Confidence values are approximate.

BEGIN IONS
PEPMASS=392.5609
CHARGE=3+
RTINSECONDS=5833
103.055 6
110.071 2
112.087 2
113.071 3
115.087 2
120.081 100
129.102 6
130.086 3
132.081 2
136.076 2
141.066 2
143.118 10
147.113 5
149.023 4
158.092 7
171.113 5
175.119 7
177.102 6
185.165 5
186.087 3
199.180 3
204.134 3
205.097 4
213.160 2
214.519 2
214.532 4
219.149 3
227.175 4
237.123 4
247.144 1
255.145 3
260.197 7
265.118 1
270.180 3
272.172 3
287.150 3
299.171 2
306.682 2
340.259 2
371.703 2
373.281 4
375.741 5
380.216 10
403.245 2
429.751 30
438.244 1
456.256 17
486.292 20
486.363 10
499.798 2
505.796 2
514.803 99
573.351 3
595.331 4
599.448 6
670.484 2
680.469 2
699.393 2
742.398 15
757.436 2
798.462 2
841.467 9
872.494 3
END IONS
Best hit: FGIVFRPSPR (prob. 99%)
PTMs: none; Chemical formula: C56H86N16O12; Calculated monoisotopic mass: 1174.6611 Da; Mass error: -0.2 ppm; Explained intensity: 76%; Cleavages seen: 8 of 9; Precursor neutral mass: 1174.661 Da
Assigned peaks: y1 (175.12), y2 (272.17), y4 (456.26), y5²⁺ (306.68), y6²⁺ (380.22), y7²⁺ (429.75), y8²⁺ (486.29), y9²⁺ (514.80), b2 (205.10), y1-NH3 (158.09), y2-NH3 (255.15), y4-H2O (438.24), y5-NH3 (595.33), y6-NH3 (742.40), y6-NH3²⁺ (371.70), y7-NH3 (841.47), y9-H2O²⁺ (505.80), a2 (177.10), GI-CO internal (143.12), GI internal (171.11), IV-CO internal (185.17), IV internal (213.16), VF-CO internal (219.15), VF internal (247.14), GIV internal (270.18), VFR internal (403.25), imm(R-NH3) (112.09), imm(F) (120.08)

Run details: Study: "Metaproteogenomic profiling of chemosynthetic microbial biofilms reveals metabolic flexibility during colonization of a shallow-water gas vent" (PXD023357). The sample: organism: microbial mat metagenome (Epsilon- and Gammaproteobacteria); material: filamentous microbial biofilm; setting: shallow-water marine gas vent, about 3 m depth; extract: total protein, Laemmli buffer and urea, in-gel trypsin digest; method: label-free nanoLC-MS/MS, C18, Q Exactive HF, data-dependent acquisition. The enzyme used for digestion was trypsin.